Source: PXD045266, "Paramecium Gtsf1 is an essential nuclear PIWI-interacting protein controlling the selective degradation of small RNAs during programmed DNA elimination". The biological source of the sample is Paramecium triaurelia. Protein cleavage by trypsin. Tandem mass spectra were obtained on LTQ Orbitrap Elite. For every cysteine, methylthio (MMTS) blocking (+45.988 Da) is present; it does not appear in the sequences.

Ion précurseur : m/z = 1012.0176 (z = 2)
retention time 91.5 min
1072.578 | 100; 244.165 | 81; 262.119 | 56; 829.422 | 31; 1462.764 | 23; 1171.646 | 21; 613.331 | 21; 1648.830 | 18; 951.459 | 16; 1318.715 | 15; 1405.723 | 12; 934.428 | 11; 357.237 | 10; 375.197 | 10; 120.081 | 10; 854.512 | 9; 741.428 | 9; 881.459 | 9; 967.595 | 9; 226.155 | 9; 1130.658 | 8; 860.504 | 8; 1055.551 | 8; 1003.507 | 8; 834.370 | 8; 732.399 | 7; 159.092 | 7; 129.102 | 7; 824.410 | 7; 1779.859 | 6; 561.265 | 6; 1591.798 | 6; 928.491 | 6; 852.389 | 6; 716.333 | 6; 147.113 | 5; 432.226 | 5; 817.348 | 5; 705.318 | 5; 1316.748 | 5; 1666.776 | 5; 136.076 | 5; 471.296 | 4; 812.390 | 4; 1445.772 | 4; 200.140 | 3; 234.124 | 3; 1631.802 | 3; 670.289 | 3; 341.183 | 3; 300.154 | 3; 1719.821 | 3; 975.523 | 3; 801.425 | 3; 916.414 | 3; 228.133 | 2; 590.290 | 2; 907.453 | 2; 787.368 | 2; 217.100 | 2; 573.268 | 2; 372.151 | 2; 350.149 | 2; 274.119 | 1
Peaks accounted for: y1 +K at 147.113 | y2 +P at 244.165 | y4 +NL at 471.296 | y6 +NF at 732.399 | y7 +K at 860.504 | y8 +D at 975.523 | y9 +P at 1072.578 | y10 +V at 1171.646 | y11 +F at 1318.715 | y12 +S at 1405.723 | y13 +G at 1462.764 | y14 +E at 1591.798 | y15 +G at 1648.830 | y16²⁺ +I at 881.459 | b2 +FN at 262.119 | b3 +I at 375.197 | b4 +G at 432.226 | b5 +E at 561.265 | b7 +GS at 705.318 | b8 +F at 852.389 | b9 +V at 951.459 | b15 at 1666.776 | b16 +L at 1779.859 | y1-H2O at 129.102 | y2-H2O at 226.155 | y9-NH3 at 1055.551 | y15-NH3 at 1631.802 | b8-H2O at 834.370 | b9-NH3 at 934.428 | a2 at 234.124 | precursor-NH3²⁺ at 1003.507 | internal NI-CO at 200.140 | internal NI at 228.133 | internal IGE at 300.154 | internal PDK at 341.183 | internal PDKNFN at 716.333 | immonium F at 120.081
Leading candidate: FNIGEGSFVPDKNFNLPK
Match confidence: confident
Monoisotopic mass: 2022.0211 Da
Precursor mass error: -0.2 ppm
Bond coverage: 15 of 17
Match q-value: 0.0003
Protein: Uncharacterized protein (POCTA_138.1.T0090058, A0A8S1SCR8)
Residues whose order the peaks leave open: F1-N2, N13-F14